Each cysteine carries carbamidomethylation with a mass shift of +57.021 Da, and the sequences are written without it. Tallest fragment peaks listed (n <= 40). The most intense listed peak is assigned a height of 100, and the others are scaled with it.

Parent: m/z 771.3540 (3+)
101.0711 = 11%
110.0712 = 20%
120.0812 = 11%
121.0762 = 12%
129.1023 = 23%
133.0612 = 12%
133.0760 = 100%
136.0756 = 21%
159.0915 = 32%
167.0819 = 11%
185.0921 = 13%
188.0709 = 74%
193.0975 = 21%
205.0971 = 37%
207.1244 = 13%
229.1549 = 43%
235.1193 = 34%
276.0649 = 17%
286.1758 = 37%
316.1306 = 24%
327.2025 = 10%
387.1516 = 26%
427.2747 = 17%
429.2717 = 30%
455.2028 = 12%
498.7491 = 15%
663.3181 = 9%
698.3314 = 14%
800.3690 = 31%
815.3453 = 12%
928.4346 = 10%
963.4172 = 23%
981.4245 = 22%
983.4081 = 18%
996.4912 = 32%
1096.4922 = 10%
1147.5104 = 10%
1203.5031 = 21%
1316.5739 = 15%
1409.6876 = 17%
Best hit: GYPHLCSICDLPVHSNKEW, probable, 90%
Mods: only the fixed ones; Molecular formula: C102H150N28O30S2; Precursor mass error: -4.9 ppm; Bonds covered: 7 of 18; Observed mass: 2311.040 Da; Termini: one end was not made by the enzyme
What each peak is:
205.0971,y1
800.3690,y6
996.4912,y8
498.7491,y8^2
455.2028,b4
815.3453,b7
928.4346,b8
1203.5031,b10
1316.5739,b11
316.1306,y2-18
193.0975,a2
110.0712,imm(H)
136.0756,imm(Y)
159.0915,imm(W)

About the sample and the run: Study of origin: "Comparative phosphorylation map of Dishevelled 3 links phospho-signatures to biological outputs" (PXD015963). organism=Homo sapiens. The sample: strain: HEK293T; material: cells, anti-FLAG immunoprecipitate (DVL3 gel band); genotype: FLAG-DVL3 overexpression; treatment: Aurora A co-expression; extract: unenriched digest. The proteins underwent trypsin digestion. MS2 spectra: HCD, acquired on LTQ Orbitrap Elite.